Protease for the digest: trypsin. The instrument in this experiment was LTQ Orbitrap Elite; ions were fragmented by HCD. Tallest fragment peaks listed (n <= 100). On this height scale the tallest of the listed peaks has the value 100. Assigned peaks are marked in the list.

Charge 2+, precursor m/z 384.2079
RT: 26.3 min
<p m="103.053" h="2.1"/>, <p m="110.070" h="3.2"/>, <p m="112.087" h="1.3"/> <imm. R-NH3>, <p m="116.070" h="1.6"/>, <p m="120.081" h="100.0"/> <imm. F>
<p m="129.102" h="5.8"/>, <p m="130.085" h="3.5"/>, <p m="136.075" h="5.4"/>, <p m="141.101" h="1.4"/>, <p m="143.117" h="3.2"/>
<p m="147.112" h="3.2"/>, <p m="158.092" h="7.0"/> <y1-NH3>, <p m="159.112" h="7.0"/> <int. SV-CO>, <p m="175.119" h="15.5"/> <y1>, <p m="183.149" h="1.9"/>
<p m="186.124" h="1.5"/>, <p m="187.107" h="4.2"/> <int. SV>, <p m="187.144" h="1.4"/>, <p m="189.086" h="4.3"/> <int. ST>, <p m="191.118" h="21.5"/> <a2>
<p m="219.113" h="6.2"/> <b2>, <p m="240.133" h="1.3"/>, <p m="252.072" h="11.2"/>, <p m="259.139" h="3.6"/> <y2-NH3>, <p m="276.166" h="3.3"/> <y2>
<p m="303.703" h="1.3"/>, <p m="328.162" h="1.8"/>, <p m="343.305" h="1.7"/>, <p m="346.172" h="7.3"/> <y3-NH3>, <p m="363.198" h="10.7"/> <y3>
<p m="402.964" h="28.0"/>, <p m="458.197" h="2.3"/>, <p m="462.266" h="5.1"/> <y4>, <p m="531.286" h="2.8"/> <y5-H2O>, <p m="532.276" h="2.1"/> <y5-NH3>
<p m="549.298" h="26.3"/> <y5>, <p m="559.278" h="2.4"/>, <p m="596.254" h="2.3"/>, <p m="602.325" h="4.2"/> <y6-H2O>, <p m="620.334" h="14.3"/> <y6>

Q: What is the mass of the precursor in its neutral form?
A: Neutral mass: 766.401 Da; formula: (m/z − 1.00728) × 2.

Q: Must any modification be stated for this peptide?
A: No, none.

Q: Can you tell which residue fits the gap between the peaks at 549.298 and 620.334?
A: The peaks are 71.036 apart, matching alanine (A) with residue mass 71.037.

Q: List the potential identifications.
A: FASVSTR
Probability: 90%

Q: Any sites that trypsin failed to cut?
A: No missed cleavages.

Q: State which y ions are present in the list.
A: y1, y2, y3, y4, y5 and y6.